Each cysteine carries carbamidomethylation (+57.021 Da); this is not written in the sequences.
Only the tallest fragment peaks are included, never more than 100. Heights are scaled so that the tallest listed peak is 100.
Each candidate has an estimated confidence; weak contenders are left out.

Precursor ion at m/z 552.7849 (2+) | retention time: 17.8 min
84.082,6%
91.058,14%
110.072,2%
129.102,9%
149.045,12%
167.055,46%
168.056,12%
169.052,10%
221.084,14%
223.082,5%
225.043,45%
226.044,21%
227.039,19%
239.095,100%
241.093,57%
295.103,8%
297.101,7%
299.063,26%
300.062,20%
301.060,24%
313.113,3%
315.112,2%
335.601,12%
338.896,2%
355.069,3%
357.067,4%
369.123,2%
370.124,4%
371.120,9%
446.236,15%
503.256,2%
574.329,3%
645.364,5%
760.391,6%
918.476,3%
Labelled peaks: 84.082 immonium K-NH3, 446.236 y4, 503.256 y10^2, 574.329 y5, 645.364 y6, 760.391 y7, 918.476 y9
Candidate: VSSADAKPSSR
Assignment confidence: probable
Elemental formula: C44H77N15O18; Calculated mass: 1103.5571 Da; Error: -1.7 ppm; Explained intensity: 7%; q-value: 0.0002; Taxon: Arabidopsis thaliana; Residues whose order the peaks leave open: S3-A4, P8-R11

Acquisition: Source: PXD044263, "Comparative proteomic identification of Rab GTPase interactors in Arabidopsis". Species sampled: Arabidopsis thaliana. Experimental condition: strain: Col-0; material: roots; treatment: naphthyl acetic acid; dose: 5 µM; time: 3 days after treatment (17 days growth); medium: 0.3x Murashige and Skoog, 1% sucrose, liquid; extract: anti-GFP co-immunoprecipitation of crosslinked microsomes. Enzyme: trypsin. MS/MS acquired on Q Exactive.